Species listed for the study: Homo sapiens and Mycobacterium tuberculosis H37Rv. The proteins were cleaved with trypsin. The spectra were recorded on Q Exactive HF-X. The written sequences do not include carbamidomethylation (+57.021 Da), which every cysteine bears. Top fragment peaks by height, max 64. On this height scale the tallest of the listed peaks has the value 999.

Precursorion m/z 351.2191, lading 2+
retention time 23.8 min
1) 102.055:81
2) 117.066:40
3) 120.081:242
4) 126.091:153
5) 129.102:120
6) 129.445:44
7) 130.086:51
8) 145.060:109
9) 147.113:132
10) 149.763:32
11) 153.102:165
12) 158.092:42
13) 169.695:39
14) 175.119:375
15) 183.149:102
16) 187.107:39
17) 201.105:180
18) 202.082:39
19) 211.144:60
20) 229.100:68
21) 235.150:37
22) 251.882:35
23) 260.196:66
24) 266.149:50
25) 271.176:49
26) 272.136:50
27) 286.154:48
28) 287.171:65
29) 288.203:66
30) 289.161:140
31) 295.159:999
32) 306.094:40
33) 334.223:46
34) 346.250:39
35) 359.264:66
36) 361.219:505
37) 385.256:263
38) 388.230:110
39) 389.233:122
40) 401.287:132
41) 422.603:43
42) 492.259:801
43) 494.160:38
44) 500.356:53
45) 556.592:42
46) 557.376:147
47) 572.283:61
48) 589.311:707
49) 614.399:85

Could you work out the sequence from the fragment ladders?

Precursor neutral mass is 700.424 Da (m/z 351.2191, charge state 2+).

y series, read from the C-terminus, starting from water plus a proton (19.018):
y1 175.119: +156.101 = R
y2 288.203: +113.084 = L/I
y3 401.287: +113.084 = L/I
y4 500.356: +99.069 = V
y5 557.376: +57.020 = G
y6 614.399: +57.023 = G
MH+ - last y ion: 87.03 = S

b ions, from the N-terminus, starting at a proton (1.007):
b2 145.060: +144.053 = a gap (could be G + S, in either order)
b3 202.082: +57.022 = G

The match is the peptide SGGVLLR. Its calculated mass is 700.423 Da. Note that the steps do not separate L from I.

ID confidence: 99%
What each peak is: 117.066 -> a2; 145.060 -> b2; 158.092 -> y1-NH3; 175.119 -> y1; 202.082 -> b3; 271.176 -> y2-NH3; 288.203 -> y2; 401.287 -> y3; 500.356 -> y4; 557.376 -> y5; 614.399 -> y6